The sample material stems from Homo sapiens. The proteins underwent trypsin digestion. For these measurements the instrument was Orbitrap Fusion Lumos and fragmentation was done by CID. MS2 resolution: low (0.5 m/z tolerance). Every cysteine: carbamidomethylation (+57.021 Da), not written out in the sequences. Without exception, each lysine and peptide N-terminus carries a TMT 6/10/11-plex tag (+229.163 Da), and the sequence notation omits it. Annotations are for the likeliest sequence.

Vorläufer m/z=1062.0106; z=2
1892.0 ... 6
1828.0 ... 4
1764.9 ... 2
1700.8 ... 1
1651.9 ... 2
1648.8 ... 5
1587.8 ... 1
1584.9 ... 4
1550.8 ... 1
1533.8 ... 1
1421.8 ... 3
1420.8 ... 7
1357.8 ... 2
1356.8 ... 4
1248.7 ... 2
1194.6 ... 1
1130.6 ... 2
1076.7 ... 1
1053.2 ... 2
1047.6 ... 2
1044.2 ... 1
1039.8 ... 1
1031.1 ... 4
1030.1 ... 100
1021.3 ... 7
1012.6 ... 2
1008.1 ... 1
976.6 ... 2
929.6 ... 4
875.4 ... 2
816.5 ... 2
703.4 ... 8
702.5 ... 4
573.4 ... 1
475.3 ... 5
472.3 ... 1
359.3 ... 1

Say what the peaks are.
475.3: y4+ | 703.4: y6+ | 875.4: y8+ | 1047.6: y10+ | 1651.9: y15+ | 359.3: b1+ | 702.5: b4+ | 816.5: b5+ | 929.6: b6+ | 1248.7: b9+ | 1420.8: b11+ | 1648.8: b13+ | 1892.0: b15+ | 1130.6: b8-NH3+ | 1053.2: prec-H2O++

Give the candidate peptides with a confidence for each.
1) EITENLM[Oxidation]ATGDLDQDGR, probability 99%

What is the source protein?
Plastin-2 (LCP1, P13796), residues 52 to 68.

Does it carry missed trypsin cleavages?
No missed sites.